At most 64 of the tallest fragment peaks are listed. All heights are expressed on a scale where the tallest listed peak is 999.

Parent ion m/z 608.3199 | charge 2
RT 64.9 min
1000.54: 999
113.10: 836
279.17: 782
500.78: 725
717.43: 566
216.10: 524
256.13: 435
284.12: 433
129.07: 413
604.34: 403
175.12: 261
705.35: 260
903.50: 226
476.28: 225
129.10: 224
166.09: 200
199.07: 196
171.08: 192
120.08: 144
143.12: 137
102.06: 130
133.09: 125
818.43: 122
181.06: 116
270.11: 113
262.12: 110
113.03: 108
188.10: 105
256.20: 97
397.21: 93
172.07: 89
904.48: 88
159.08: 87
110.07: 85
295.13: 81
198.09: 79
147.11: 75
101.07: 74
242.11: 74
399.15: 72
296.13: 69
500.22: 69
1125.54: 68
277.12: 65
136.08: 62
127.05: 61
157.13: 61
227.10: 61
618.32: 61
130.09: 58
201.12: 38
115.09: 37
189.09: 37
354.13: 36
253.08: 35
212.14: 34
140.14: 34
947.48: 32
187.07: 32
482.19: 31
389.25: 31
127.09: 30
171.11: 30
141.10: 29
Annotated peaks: {"101.07": "Imm-Q", "175.12": "y1", "188.10": "a2", "198.09": "b2-18", "199.07": "b2-17", "216.10": "b2", "389.25": "y3", "397.21": "internal PE[Carbamidomethyl]I", "476.28": "y4", "482.19": "b4-17", "500.78": "y8(2+)", "604.34": "y5", "717.43": "y6", "903.50": "y7", "1000.54": "y8"}
Best candidate: TNPE[Carbamidomethyl]IQSTLR - fairly high
Modifications: carbamidomethylation on E4 | Calculated monoisotopic mass: 1214.6255 Da | Matched intensity: 41% | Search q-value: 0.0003 | Protein's organism: Homo sapiens | Measured neutral mass: 1214.625 Da | Order not fixed by the main ion series: T1-N2, T8-L9

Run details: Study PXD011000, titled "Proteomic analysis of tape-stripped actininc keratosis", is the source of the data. Sample origin: Homo sapiens. Sample details: material: skin stratum corneum (tape strip); clinical group: actinic keratosis lesion. The proteins underwent trypsin digestion. Fragmentation was carried out by HCD, with Q Exactive as the instrument.